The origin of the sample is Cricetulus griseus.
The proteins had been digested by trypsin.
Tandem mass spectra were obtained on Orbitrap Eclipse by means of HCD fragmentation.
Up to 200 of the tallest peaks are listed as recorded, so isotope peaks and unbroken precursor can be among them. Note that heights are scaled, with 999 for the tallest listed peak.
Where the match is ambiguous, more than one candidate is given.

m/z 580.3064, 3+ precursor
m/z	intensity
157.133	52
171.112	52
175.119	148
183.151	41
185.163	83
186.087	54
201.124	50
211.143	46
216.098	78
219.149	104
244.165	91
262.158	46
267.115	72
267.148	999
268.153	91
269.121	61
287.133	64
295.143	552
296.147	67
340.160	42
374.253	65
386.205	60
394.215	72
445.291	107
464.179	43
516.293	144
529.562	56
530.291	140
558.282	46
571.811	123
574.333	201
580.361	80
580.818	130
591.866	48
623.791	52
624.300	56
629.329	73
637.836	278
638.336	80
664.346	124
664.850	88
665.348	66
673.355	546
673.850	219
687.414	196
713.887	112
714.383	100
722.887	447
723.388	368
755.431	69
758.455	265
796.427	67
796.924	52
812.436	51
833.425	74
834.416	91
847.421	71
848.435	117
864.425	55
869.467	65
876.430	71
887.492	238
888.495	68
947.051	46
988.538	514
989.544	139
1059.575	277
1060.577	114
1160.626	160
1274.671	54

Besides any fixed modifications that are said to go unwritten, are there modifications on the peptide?
No, there is none to report.

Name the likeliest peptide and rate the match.
FFVANTATEALEAAKR (confident, 99%)

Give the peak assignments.
- 171.112: VA internal
- 175.119: y_1
- 186.087: AN internal
- 216.098: NT internal
- 267.148: a_2
- 268.153: a_2 13C
- 287.133: ANT internal
- 295.143: b_2
- 296.147: b_2 13C
- 374.253: y_3
- 386.205: VANT internal
- 394.215: b_3
- 445.291: y_4
- 530.291: y_10^2+
- 571.811: y_11-H2O^2+
- 574.333: y_5
- 629.329: y_12-NH3^2+
- 637.836: y_12^2+
- 638.336: y_12^2+ 13C
- 664.346: y_13-H2O^2+
- 664.850: y_13-H2O^2+ 13C
- 665.348: y_13-H2O^2+ 13C2
- 673.355: y_13^2+
- 687.414: y_6
- 713.887: y_14-H2O^2+
- 714.383: y_14-H2O^2+ 13C
- 722.887: y_14^2+
- 723.388: y_14^2+ 13C
- 758.455: y_7
- 796.427: y_15^2+
- 796.924: y_15^2+ 13C
- 834.416: b_8-H2O
- 869.467: y_8-H2O
- 887.492: y_8
- 888.495: y_8 13C
- 988.538: y_9
- 989.544: y_9 13C
- 1059.575: y_10
- 1060.577: y_10 13C
- 1160.626: y_11
- 1274.671: y_12

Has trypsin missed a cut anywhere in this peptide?
The number of missed sites is 1: after K15.

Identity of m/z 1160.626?
The ion y_11 gives the peak at m/z 1160.626; it corresponds to the last 11 residues (TATEALEAAKR), charge 1+.

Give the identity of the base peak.
That's a_2 at m/z 267.148, in other words the first 2 residues (FF), charge 1+, minus CO.